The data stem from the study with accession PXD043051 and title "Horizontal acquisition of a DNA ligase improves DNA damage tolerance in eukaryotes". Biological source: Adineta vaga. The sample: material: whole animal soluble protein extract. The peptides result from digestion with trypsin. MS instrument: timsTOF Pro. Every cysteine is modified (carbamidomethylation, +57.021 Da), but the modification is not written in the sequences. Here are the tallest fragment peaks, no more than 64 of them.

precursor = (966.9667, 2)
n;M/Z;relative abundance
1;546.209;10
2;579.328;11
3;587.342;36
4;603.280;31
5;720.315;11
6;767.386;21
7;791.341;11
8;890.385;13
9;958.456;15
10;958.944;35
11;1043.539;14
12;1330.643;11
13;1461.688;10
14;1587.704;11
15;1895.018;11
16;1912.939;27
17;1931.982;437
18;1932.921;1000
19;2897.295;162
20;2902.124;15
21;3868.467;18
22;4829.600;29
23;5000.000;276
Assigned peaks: 579.328 (y4), 767.386 (y6 +GM), 1043.539 (y8 +YL), 1330.643 (y11 +GET), 1461.688 (y12 +M), 603.280 (b5), 890.385 (b8 +GET), 958.456 (parent-NH3^2+), 1932.921 (parent)
Match: KEDVMGETYLGMQIYR
Confidence in the match: fairly confident
Modified residues: none
Elemental formula: C84H133N21O27S2
Theoretical neutral mass: 1931.9121 Da
Precursor error: +3.5 ppm
Cleavages seen: 5 of 15
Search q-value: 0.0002
Neutral mass: 1931.919 Da